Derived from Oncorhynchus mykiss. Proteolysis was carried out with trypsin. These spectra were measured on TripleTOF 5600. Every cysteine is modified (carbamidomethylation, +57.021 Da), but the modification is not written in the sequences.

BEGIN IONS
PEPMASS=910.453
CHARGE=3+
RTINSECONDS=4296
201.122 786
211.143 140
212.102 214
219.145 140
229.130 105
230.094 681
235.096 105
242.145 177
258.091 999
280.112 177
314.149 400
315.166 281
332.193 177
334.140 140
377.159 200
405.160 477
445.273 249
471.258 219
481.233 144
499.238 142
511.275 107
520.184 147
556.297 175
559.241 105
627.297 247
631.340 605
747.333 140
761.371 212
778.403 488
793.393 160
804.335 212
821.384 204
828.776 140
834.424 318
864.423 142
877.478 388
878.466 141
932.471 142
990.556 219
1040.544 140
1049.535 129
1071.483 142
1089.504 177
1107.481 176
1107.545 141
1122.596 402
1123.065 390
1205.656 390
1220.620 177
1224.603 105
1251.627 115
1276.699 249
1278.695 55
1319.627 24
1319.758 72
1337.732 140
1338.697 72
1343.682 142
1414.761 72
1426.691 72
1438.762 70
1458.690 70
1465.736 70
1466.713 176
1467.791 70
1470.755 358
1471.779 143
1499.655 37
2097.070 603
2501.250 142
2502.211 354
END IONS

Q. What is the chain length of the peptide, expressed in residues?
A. Peptide length = 25 residues.

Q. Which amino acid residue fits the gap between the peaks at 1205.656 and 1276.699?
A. Between the peaks lies a gap of 71.043, matching alanine (A), for which the residue mass is 71.037.

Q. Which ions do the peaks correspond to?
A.
332.193: y3
445.273: y4
631.340: y6
778.403: y7
877.478: y8
990.556: y9
1205.656: y11
1276.699: y12
1470.755: y14
2097.070: y20
1122.596: y21++
2501.250: y23
315.166: y3-NH3
761.371: y7-NH3
1040.544: y20-NH3++
201.122: a2
334.140: int. FGE
405.160: int. PCF

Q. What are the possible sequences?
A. DIPCFPNSTVQGHASQLVFGELQGK - 99%

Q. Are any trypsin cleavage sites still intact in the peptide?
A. No site was missed.

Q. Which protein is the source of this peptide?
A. Purine nucleoside phosphorylase (pnp6, A0A8K9UQY5), residues 64 to 88.